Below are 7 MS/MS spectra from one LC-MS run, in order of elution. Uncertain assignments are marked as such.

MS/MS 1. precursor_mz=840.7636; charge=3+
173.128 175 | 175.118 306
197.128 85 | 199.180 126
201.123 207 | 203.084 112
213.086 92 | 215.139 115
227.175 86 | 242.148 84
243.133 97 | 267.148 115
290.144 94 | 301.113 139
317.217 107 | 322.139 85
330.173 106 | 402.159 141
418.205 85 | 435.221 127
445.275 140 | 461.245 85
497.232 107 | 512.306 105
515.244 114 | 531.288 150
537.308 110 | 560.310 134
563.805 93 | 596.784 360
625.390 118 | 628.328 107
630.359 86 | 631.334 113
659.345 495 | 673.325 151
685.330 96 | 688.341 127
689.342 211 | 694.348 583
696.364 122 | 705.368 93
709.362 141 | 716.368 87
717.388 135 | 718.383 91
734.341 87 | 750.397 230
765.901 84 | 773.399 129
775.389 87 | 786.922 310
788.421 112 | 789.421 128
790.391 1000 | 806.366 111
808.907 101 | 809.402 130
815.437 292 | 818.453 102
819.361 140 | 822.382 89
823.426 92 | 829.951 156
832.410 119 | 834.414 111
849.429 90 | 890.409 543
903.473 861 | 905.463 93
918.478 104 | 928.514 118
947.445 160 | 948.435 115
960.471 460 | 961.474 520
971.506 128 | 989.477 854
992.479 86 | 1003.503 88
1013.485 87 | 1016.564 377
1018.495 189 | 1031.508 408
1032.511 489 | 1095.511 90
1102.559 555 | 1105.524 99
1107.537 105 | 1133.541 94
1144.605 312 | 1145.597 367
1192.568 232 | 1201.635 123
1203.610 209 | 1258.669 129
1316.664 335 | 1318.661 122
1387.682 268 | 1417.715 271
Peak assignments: y3 (317.217), y4 (445.275), y5 (560.310), y6 (689.342), y7 (790.391), y8 (903.473), y9 (1016.564), y10 (1144.605), y11 (1201.635), y12 (1316.664), y13 (1417.715), y13²⁺ (709.362), y14²⁺ (765.901), y15²⁺ (815.437), b6 (688.341), b7 (819.361), b8 (890.409), b9 (989.477), b10 (1102.559), b11 (1203.610), b15²⁺ (808.907), y10-H2O²⁺ (563.805), prec-H2O³⁺ (834.414), internal N[+0.9840]GQ (301.113), internal TN[+0.9840]GQ (402.159), b15²⁺ M+1 (809.402)
Top hit: KAMIEDMAVLTN[+0.9840]GQLITEDQGLK with an M+1 precursor - 0.90
Observed mass: 2519.269 Da (M+1 peak)

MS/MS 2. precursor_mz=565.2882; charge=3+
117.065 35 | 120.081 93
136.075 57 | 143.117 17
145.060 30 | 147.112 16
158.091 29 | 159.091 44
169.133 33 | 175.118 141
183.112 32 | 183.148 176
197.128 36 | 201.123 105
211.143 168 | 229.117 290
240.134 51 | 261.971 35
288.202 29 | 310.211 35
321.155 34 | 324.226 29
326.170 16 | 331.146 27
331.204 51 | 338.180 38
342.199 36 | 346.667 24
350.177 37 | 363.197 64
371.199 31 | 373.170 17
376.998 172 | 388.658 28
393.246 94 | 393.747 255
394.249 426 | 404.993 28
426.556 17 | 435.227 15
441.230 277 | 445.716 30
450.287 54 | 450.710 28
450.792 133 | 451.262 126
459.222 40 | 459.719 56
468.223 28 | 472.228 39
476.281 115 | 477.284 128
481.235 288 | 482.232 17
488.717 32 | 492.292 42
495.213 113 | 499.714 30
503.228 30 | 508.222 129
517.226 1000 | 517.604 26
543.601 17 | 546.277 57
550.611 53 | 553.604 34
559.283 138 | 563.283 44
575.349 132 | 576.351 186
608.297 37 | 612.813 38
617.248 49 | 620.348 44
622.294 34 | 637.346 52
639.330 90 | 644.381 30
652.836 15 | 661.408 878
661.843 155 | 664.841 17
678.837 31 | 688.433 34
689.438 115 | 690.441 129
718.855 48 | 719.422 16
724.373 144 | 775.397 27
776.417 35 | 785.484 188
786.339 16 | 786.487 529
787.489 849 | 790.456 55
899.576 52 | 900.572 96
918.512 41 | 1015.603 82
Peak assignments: y1 (175.118), y2 (338.180), y3 (451.262), y5 (661.408), y5²⁺ (331.204), y9²⁺ (563.283), y10²⁺ (612.813), y12²⁺ (718.855), y13²⁺ (775.397), y14³⁺ (546.277), b2 (145.060), b4 (373.170), y1-NH3 (158.091), y2-NH3 (321.155), y5-NH3 (644.381), y11-NH3²⁺ (652.836), b3-H2O (240.134), a2 (117.065), prec-H2O³⁺ (559.283), Y immonium (136.075)
Top hit: GSLDPVIPTDPLIYR, carrying a potassium ion in place of a proton (+37.956 Da) at an undetermined site - 0.90
Observed mass: 1692.843 Da

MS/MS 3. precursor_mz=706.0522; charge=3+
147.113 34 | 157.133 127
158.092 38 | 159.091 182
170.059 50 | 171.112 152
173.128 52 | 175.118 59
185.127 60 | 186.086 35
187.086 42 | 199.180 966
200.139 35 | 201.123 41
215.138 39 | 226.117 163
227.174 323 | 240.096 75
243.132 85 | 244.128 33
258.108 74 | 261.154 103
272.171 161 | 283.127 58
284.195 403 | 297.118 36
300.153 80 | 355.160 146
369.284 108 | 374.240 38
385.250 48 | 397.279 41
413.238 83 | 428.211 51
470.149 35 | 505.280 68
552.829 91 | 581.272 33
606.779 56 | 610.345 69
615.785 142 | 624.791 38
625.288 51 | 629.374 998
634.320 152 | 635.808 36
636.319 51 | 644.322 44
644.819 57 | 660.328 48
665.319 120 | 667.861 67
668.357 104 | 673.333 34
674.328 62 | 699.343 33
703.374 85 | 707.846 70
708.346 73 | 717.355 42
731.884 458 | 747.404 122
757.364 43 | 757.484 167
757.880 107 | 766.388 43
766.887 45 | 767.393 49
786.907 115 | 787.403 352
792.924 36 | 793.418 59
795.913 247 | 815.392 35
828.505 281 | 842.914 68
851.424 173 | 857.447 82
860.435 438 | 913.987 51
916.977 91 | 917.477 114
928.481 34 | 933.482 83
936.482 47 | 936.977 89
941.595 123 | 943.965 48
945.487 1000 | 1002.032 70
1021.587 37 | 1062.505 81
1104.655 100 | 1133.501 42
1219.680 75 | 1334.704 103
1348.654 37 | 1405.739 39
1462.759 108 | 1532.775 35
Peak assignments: y1 (175.118), y2 (272.171), y3 (385.250), y5 (629.374), y7 (828.505), y8 (941.595), y9 (1104.655), y9²⁺ (552.829), y10 (1219.680), y10²⁺ (610.345), y11 (1334.704), y11²⁺ (667.861), y12 (1405.739), y12²⁺ (703.374), y13 (1462.759), y13²⁺ (731.884), y14²⁺ (795.913), y15²⁺ (860.435), y16²⁺ (916.977), y17²⁺ (945.487), y18²⁺ (1002.032), y18³⁺ (668.357), b2 (227.174), b3 (284.195), b4 (397.279), y1-NH3 (158.092), y14-H2O²⁺ (786.907), y14-NH3²⁺ (787.403), y15-H2O²⁺ (851.424), y17-H2O²⁺ (936.482), y17-NH3²⁺ (936.977), b16-H2O²⁺ (857.447), b17-H2O²⁺ (913.987), a2 (199.180), a4 (369.284), internal IG (171.112), internal QG (186.086), internal GK[+14.0157] (200.139), internal LE-CO (215.138), internal EQ-H2O (240.096), internal LE (243.132), internal EQ (258.108), internal GLE (300.153), internal IGLE (413.238), internal GLEQ (428.211), y16²⁺ M+1 (917.477)
Top hit: IIGLEQGADDYLGK[+14.0157]PFLPR - 0.90
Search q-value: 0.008
Observed mass: 2115.135 Da

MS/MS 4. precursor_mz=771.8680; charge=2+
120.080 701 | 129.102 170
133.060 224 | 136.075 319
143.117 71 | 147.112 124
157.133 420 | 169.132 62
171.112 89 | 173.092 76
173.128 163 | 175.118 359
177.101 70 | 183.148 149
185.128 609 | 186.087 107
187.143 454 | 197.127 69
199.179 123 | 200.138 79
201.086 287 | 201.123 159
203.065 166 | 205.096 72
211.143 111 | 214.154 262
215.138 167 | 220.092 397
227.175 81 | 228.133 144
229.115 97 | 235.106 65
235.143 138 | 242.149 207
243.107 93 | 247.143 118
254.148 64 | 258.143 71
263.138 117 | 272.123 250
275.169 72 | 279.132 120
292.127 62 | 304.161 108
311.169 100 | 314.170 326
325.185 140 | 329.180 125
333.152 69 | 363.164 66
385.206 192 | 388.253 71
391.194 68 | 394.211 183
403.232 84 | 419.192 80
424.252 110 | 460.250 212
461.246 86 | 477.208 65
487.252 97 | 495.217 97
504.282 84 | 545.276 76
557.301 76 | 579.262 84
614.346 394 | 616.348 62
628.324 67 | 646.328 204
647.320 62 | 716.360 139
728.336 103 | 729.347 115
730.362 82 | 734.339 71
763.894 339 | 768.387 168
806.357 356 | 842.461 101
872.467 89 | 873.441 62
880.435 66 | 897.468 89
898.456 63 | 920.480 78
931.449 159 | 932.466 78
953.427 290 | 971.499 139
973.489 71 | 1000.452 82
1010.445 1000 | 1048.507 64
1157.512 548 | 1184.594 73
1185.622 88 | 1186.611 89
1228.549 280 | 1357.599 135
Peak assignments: y1 (175.118), y2 (304.161), y3 (403.232), y4 (460.250), y5 (646.328), y6 (806.357), y7 (953.427), y8 (1010.445), y9 (1157.512), y9²⁺ (579.262), y10 (1228.549), y11 (1357.599), b2 (185.128), b3 (314.170), b4 (385.206), y5-H2O (628.324), a2 (157.133), internal AEA (272.123), internal AEAF (419.192), F immonium (120.080)
Top hit: LAEAFGFC[+57.0215]WGVER with an M+1 precursor - 0.99
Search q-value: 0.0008
Observed mass: 1541.721 Da (M+1 peak)

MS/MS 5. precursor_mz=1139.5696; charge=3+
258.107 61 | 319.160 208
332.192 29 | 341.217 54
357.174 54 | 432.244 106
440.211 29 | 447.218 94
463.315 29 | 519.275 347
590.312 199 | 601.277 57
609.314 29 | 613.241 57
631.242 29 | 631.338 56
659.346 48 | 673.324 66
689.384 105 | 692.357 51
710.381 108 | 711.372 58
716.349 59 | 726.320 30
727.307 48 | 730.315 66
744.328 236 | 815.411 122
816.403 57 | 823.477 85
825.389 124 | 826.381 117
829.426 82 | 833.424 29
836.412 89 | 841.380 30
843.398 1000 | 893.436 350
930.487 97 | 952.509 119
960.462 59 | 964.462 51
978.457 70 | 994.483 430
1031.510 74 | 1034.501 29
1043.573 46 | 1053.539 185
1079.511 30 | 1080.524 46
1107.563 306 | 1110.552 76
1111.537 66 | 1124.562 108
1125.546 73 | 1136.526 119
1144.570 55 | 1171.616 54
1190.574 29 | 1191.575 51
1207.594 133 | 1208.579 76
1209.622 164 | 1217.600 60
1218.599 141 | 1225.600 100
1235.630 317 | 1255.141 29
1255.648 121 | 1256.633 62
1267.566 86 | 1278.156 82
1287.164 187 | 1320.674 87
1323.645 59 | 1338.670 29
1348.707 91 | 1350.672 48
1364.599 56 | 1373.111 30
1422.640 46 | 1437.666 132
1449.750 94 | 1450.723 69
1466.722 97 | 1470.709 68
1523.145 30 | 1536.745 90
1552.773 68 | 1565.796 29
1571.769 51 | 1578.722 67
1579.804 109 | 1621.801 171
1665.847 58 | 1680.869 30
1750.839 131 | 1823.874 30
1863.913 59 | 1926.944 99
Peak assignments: y3 (319.160), y4 (432.244), y5 (519.275), y6 (590.312), y7 (689.384), y8 (836.412), y9 (893.436), y9²⁺ (447.218), y10 (994.483), y11 (1107.563), y12 (1235.630), y13 (1348.707), y14 (1449.750), y16 (1621.801), y17 (1750.839), y18 (1863.913), y25²⁺ (1287.164), b7 (744.328), b8 (843.398), b10 (1053.539), b11 (1110.552), b12 (1209.622), b15 (1552.773), b16 (1665.847), y10-CH4SO (930.487), y11-CH4SO (1043.573), y12-H2O (1217.600), y12-NH3 (1218.599), y12-H2O²⁺ (609.314), y22-H2O²⁺ (1144.570), y25-H2O²⁺ (1278.156), b7-H2O (726.320), b7-NH3 (727.307), b8-H2O (825.389), b8-NH3 (826.381), internal LEGG (357.174)
Top hit: VLEGGC[+57.0215]QVPIGVNTQIEGDTIQLTGM[+15.9949]VASLDGK with an M+1 precursor - 0.99
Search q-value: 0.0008
Observed mass: 3415.687 Da (M+1 peak)

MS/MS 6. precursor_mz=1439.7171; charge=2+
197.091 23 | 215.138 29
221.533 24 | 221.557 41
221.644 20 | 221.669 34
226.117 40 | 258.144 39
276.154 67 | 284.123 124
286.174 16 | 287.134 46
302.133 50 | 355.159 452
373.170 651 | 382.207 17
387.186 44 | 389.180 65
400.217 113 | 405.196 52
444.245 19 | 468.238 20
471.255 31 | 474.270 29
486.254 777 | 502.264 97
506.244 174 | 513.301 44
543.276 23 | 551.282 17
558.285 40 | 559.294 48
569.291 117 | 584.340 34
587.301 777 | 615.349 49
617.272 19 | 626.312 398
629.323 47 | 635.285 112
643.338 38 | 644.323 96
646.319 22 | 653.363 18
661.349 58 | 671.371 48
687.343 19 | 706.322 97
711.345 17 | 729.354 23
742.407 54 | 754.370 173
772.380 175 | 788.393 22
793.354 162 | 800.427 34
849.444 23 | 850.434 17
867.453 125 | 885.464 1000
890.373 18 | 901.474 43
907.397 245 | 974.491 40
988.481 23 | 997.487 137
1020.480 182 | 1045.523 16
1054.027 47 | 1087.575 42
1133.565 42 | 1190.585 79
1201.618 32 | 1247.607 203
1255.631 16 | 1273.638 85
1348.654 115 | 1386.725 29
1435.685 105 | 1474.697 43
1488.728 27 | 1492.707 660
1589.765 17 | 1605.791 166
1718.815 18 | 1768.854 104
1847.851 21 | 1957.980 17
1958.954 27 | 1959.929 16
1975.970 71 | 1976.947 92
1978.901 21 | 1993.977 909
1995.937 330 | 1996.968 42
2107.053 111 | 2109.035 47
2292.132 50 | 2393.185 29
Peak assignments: y2 (276.154), y3 (405.196), y4 (506.244), y5 (635.285), y6 (706.322), y7 (793.354), y8 (907.397), y9 (1020.480), y10 (1133.565), y11 (1190.585), y12 (1247.607), y13 (1348.654), y14 (1435.685), y15 (1492.707), y16 (1605.791), y2-H2O (258.144), y3-H2O (387.186), y5-H2O (617.272), y8-NH3 (890.373), y15-H2O (1474.697), internal AET-H2O (284.123), internal AET (302.133)
Top hit: MTEVLKGSLPQ[+0.9840]SIGSTGGLLNSAETEEK with an M+1 precursor - 0.80 / MTEVLKGSLPQSIGSTGGLLNSAETEEK with an M+2 precursor - 0.10
The 1 Da shift has two readings: isotope or deamidation.
Observed mass: 2877.420 Da (M+1 peak)

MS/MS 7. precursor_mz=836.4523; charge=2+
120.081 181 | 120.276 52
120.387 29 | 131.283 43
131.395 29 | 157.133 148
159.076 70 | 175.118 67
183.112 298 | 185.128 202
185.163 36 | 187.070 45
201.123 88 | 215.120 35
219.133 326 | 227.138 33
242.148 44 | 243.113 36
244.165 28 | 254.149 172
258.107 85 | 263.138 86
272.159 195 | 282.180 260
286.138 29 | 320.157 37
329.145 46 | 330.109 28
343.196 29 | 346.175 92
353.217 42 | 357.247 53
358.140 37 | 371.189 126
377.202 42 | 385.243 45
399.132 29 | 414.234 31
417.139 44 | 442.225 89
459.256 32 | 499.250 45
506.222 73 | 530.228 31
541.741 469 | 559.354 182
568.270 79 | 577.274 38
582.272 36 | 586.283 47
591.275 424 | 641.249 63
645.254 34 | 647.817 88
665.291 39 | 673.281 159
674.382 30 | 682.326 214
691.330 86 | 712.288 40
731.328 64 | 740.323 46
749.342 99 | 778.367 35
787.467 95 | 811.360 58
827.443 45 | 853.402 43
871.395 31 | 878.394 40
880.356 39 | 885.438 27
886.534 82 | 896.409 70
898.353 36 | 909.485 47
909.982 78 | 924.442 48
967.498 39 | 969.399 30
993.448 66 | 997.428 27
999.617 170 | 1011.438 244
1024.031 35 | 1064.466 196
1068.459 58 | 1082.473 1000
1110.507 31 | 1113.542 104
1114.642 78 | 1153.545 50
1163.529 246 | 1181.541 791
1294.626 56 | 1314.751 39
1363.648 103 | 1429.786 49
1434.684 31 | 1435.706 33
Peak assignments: no assignments
Top hit: no peptide assigned
Observed mass: 1670.890 Da

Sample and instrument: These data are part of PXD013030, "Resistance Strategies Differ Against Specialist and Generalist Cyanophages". Experimental condition: organism: Synechococcus; treatment: cyanophage infection. Peptides were generated by digestion with trypsin. MS instrument: Q Exactive | fragmentation: HCD.